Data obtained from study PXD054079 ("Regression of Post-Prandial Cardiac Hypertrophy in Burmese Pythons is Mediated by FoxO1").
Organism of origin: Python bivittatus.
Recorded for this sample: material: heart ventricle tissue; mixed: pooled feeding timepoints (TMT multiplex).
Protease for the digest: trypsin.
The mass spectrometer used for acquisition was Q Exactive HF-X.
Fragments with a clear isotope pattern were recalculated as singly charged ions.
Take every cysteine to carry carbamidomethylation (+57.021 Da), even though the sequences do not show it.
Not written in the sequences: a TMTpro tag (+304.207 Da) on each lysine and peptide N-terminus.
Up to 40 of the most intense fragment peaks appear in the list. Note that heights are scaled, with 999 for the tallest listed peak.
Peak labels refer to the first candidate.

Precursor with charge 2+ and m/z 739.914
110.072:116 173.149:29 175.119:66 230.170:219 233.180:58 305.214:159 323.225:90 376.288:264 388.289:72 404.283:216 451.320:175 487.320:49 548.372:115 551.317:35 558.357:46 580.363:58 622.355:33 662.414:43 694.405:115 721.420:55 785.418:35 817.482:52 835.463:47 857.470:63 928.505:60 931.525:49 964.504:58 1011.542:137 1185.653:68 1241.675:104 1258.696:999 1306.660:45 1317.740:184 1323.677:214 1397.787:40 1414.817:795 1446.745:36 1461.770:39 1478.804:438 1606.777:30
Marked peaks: whole tag = 305.214, a(1) = 376.288, b(1) = 404.283, y(1) = 451.320, b(2)-CH4SO = 487.320, b(2) = 551.317, b(3)-CH4SO = 558.357, y(2) = 580.363, b(3) = 622.355, y(3) = 694.405, b(4)-CH4SO = 721.420, b(4) = 785.418, b(5)-CH4SO = 835.463, y(4) = 857.470, y(5) = 928.505, b(6)-CH4SO = 964.504, y(6)-CH4SO = 1011.542, p = 1478.804
Sequence: VM[Oxidation]AYNEK
Confidence in the match: very high
Molecular formula: C53[13C]14H109N11[15N]4O19S; Monoisotopic mass: 1477.8096 Da; Explained intensity: 37%; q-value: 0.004; From protein: Titin (TTN, A0A9F5I8Y1); Protein positions: 23578-23584; Species: Python bivittatus